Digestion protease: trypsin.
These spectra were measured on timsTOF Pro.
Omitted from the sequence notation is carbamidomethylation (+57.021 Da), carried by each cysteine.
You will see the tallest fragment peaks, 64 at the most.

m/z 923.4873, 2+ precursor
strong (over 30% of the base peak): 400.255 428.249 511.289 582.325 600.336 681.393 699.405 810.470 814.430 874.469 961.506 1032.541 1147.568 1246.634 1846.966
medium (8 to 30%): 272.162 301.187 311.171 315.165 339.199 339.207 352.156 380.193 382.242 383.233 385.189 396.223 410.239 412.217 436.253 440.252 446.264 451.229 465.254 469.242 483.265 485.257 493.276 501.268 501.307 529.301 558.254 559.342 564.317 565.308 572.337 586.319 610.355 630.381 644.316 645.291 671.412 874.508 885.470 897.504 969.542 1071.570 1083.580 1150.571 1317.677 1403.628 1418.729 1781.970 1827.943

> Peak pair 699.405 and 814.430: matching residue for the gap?
Here the gap is 115.025, a match for aspartate (D) with its residue mass of 115.027.

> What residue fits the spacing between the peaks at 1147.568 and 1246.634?
Here the gap is 99.066, a match for valine (V) with its residue mass of 99.068.

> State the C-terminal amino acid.
It is lysine (K).

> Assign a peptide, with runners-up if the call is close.
1) LGASVTAVDASPM[Oxidation]AIEVAK (confidence 99%)

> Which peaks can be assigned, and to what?
- internal VTA, 272.162
- b4-H2O, 311.171
- internal GASV, 315.165
- a5, 400.255
- b5-H2O, 410.239
- b5, 428.249
- y4, 446.264
- a6, 501.307
- b6-H2O, 511.289
- b6, 529.301
- y5, 559.342
- b7-H2O, 582.325
- b7, 600.336
- y6, 630.381
- a8, 671.412
- b8-H2O, 681.393
- b8, 699.405
- y8-CH4SO, 810.470
- b9, 814.430
- y8, 874.469
- b10, 885.470
- y9-CH4SO, 897.504
- y9, 961.506
- y10, 1032.541
- y11, 1147.568
- y12, 1246.634
- y13, 1317.677
- y14, 1418.729